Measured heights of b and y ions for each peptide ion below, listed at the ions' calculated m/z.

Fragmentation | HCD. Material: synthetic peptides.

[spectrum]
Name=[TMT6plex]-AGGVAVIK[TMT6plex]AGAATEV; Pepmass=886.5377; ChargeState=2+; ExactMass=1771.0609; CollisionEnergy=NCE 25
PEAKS
1258.7568[80] "y11";1154.7661[80] "b8";1088.6512[90] "y9";975.5672[130] "y8";827.9982[1000] "b14(2+)"
797.5082[110] "b7";763.4769[420] "b13(2+)";712.9531[410] "b12(2+)";684.4242[150] "b6";677.4346[230] "b11(2+)"
641.9160[90] "b10(2+)";613.4053[190] "b9(2+)";585.3558[110] "b5";577.8867[140] "b8(2+)";514.3187[140] "b4"
301.2073[110] "b1"

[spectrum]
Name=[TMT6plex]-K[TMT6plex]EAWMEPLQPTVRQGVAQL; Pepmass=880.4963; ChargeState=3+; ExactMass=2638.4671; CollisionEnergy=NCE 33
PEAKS
1535.8540[10] "y14";1443.8070[20] "b8";1406.8114[120] "y13";1309.7587[30] "y12";1233.6702[170] "b6"
1196.6746[90] "y11";1190.6642[20] "b17(2+)";1155.1456[10] "b16(2+)";1105.6115[60] "b15(2+)";1104.6276[80] "b5"
1068.6160[620] "y10";973.5871[90] "b4";971.5632[40] "y9";870.5156[30] "y8";786.4365[200] "b9(2+)"
771.4471[50] "y7";722.4072[260] "b8(2+)";716.4707[50] "b2";703.9094[30] "y13(2+)";665.8651[390] "b7(2+)"
617.3387[1000] "b6(2+)";587.4281[50] "b1";552.8174[400] "b5(2+)";534.8116[30] "y10(2+)";487.2972[370] "b4(2+)"
394.2575[210] "b3(2+)";358.7390[140] "b2(2+)";331.1976[20] "y3";294.2177[20] "b1(2+)";260.1605[40] "y2"
132.1019[20] "y1"

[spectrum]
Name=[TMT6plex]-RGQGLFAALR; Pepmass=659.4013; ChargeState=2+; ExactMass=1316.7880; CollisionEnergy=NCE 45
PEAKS
1030.5995[50] "b8";959.5624[70] "b7";932.5312[80] "y9";888.5253[50] "b6";747.4512[70] "y7"
741.4569[60] "b5";628.3728[40] "b4";515.8034[30] "b8(2+)";480.2849[70] "b7(2+)";444.7663[160] "b6(2+)"
443.2928[70] "b2";386.2713[70] "b1";371.2321[70] "b5(2+)";288.2030[60] "y2";175.1190[1000] "y1"

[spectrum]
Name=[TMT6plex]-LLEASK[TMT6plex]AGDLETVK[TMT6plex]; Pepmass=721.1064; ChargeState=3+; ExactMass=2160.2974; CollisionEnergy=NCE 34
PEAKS
1061.6040[40] "y8";990.5669[50] "y7";933.5454[20] "y6";910.0325[160] "y13(2+)";893.5217[50] "b13(2+)"
853.4905[90] "y12(2+)";843.9875[70] "b12(2+)";818.5185[280] "y5";793.4637[140] "b11(2+)";788.9692[140] "y11(2+)"
753.4506[80] "y10(2+)";743.4501[30] "b5";728.9424[90] "b10(2+)";709.9346[40] "y9(2+)";705.4344[100] "y4"
672.4004[1000] "b9(2+)";656.4180[60] "b4";614.8869[60] "b8(2+)";586.3762[160] "b7(2+)";585.3809[150] "b3"
576.3918[180] "y3";550.8576[160] "b6(2+)";475.3441[110] "y2";456.3383[140] "b2";376.2757[340] "y1"
343.2543[350] "b1"

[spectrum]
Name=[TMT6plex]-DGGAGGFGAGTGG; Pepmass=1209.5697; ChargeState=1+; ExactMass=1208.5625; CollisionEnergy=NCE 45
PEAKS
848.4100[70] "b8";791.3885[70] "b7";644.3201[310] "b6";587.2986[440] "b5";530.2772[400] "b4"
459.2401[810] "b3";419.1885[10] "y6";402.2186[500] "b2";345.1971[1000] "b1";234.1084[10] "y3"
133.0608[50] "y2"

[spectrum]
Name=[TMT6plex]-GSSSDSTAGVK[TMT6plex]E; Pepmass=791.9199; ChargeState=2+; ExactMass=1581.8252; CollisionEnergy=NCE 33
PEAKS
1209.6160[70] "y10";1122.5840[70] "y9";1078.5214[320] "b10";979.4530[210] "b9";922.4315[210] "b8"
920.5250[590] "y7";851.3944[260] "b7";750.3467[170] "b6";732.4453[210] "y5";718.3933[840] "b11(2+)"
663.3147[1000] "b5";661.4082[300] "y4";548.2878[60] "b4";505.3183[450] "y2";461.2557[70] "b3"
374.2237[50] "b2"

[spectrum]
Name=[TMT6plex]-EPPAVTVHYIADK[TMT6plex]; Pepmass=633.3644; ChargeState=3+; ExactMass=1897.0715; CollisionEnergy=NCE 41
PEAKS
975.5461[100] "y6";923.5400[430] "b7";838.4872[470] "y5";824.4716[610] "b6";770.4402[30] "y12(2+)"
723.4238[470] "b5";721.9139[10] "y11(2+)";675.4238[690] "y4";624.3555[830] "b4";612.3347[20] "b9(2+)"
562.3398[790] "y3";553.3184[20] "b3";530.8030[130] "b8(2+)";491.3027[330] "y2";488.2767[50] "y6(2+)"
456.2656[290] "b2";376.2757[1000] "y1";359.2128[610] "b1"

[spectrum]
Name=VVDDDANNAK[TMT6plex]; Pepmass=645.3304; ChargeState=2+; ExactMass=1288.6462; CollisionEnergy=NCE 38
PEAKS
1091.5166[670] "y8";976.4897[130] "y7";861.4628[290] "y6";746.4358[450] "y5";675.3987[820] "y4"
561.3558[650] "y3";447.3128[1000] "y2";376.2757[980] "y1";314.1711[140] "b3";199.1441[480] "b2"